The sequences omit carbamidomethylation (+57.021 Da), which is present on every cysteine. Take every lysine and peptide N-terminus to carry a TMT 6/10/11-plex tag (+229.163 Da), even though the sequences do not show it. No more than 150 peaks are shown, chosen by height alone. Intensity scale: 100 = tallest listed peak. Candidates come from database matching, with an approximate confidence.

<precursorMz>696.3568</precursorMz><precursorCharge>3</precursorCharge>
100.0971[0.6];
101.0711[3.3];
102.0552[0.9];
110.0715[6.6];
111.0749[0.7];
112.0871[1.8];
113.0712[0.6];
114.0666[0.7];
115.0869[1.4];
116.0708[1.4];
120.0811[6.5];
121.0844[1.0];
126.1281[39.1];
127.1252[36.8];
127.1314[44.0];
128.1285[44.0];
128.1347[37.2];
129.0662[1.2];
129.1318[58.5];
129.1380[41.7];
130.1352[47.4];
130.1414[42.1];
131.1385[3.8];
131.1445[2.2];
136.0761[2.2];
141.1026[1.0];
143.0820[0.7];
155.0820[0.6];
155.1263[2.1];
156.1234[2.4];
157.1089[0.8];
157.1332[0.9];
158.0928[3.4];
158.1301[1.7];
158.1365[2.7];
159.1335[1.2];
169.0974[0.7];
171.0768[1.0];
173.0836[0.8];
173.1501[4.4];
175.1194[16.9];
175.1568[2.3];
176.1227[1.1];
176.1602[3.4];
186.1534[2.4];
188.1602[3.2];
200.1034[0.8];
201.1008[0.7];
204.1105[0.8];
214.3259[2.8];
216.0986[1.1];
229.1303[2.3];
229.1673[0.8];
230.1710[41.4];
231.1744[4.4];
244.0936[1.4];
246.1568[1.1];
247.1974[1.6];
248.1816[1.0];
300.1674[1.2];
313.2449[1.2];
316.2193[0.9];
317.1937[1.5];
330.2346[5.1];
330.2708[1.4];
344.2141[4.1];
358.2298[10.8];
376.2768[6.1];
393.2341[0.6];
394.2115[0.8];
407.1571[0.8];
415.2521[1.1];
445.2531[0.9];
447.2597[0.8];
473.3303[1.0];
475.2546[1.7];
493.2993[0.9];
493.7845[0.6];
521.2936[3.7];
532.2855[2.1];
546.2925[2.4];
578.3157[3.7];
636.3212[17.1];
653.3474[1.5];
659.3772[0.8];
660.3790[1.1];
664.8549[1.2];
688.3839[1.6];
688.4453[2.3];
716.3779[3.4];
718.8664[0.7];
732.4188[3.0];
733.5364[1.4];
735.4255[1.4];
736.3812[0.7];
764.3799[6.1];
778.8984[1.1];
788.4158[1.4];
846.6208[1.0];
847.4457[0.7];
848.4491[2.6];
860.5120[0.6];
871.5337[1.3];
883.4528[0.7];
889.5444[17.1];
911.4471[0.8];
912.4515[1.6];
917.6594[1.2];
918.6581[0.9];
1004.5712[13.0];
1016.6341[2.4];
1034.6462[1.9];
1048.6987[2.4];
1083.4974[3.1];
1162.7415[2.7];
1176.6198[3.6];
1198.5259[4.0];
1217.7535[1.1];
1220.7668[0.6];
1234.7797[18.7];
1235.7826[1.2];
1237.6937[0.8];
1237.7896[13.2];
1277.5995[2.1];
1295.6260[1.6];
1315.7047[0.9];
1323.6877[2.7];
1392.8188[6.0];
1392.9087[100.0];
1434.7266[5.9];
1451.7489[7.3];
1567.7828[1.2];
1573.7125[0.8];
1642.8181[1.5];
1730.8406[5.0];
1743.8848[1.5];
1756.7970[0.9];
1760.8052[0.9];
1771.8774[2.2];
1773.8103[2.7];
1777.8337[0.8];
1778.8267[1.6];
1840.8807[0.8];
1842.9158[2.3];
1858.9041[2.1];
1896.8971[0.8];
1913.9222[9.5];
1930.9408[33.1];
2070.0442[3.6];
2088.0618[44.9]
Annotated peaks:
- 175.1194: y1 +R
- 246.1568: y2 +A
- 317.1937: y3 +A
- 445.2531: y4 +Q
- 532.2855: y5 +S
- 889.5444: y6 +K
- 1004.5712: y7 +D
- 1176.6198: y9 +GD
- 1323.6877: y10 +F
- 1451.7489: y11 +Q
- 358.2298: b1 +Q
- 521.2936: b2 +Y
- 636.3212: b3 +D
- 764.3799: b4 +Q
- 911.4471: b5 +F
- 1083.4974: b7 +GD
- 1198.5259: b8 +D
- 1642.8181: b10 +KS
- 157.1089: y1-18
- 158.0928: y1-17
- 229.1303: y2-17
- 300.1674: y3-17
- 871.5337: y6-18
- 493.7845: y7-18^2+
- 653.3474: y10-18^2+
- 1434.7266: y11-17
- 912.4515: b12-18^2+
- 330.2346: a1
- 493.2993: a2
- 736.3812: a4
- 883.4528: a5
- 407.1571: int YDQ
- 688.3839: int DKSQ
- 101.0711: Q immonium
- 112.0871: R-17 immonium
- 120.0811: F immonium
- 136.0761: Y immonium
- 230.1710: tag ion
- 126.1281: reporter ion
- 127.1252: reporter ion
- 127.1314: reporter ion
- 128.1285: reporter ion
- 128.1347: reporter ion
- 129.1318: reporter ion
- 129.1380: reporter ion
- 130.1352: reporter ion
- 130.1414: reporter ion
- 131.1385: reporter ion
- 131.1445: reporter ion
- 121.0844: F immonium isotope
- 176.1227: y1 isotope
- 231.1744: tag ion isotope
Best hit: QYDQFGDDKSQAAR, probability 0.99
PTMs: only the fixed ones
Elemental formula: C84[13C]8H141N23[15N]2O30
Theoretical neutral mass: 2086.0485 Da
Bonds covered: 12 of 13
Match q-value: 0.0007
Source protein: DnaJ homolog subfamily B member 12 (DNAJB12, Q9NXW2)
Location: 169-182
Organism: Homo sapiens
Observed mass: 2086.049 Da
Order taken from the database: G6-D7

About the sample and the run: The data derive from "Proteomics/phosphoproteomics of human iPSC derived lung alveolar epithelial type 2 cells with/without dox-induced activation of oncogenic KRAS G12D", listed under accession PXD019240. The specimen is from Homo sapiens. The sample: strain: iPSC line with NKX2-1 GFP and SFTPC tdTomato reporters; material: iPSC-derived alveolar epithelial type 2 cells; genotype: doxycycline-inducible KRAS G12D in AAVS1; extract: whole proteome; tmt mix: doxycycline vs vehicle. Digestion enzyme: trypsin. Spectra were acquired on Q Exactive HF-X. Multiply charged fragments may be listed at their singly charged m/z, since the data were charge-deconvoluted.